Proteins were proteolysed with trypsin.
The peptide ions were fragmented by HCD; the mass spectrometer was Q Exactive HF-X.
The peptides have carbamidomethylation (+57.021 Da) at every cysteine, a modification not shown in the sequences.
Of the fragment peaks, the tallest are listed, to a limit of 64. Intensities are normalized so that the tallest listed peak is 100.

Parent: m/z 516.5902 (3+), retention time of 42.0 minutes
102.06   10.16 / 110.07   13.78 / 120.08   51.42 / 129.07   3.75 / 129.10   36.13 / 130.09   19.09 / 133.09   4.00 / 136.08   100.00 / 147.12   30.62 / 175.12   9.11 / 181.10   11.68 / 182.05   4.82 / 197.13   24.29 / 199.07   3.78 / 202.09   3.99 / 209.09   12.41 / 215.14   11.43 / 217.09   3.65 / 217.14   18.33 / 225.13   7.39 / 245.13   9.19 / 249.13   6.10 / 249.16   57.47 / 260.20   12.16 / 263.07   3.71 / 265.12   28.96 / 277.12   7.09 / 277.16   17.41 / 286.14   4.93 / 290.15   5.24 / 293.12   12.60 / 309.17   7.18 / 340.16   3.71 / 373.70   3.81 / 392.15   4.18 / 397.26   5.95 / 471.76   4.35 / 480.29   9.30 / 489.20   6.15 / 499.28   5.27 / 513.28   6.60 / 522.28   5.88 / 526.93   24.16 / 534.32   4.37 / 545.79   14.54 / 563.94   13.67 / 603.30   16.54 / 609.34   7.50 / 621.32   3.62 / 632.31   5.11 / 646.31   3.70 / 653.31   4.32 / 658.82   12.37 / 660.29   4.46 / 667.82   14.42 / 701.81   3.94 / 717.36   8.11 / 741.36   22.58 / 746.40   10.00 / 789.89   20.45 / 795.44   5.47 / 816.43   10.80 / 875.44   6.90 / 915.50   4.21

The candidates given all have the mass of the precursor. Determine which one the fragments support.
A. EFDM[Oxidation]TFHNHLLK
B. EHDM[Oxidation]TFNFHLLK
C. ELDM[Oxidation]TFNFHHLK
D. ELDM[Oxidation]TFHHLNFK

Option C, ELDM[Oxidation]TFNFHHLK.

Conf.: firm
Peaks accounted for: immonium F at 120.08; y1-H2O at 129.10; y1 at 147.12; y1-NH3 at 130.09; immonium H at 110.07; y2 at 260.20; a2 at 215.14; a1 at 102.06; b2-H2O at 225.13; y8-H2O^2+ at 513.28; y3 at 397.26; y8^2+ at 522.28; y6 at 795.44; y4 at 534.32; y7^2+ at 471.76; y10^2+ at 653.31; b3-H2O at 340.16; y10-CH4SO^2+ at 621.32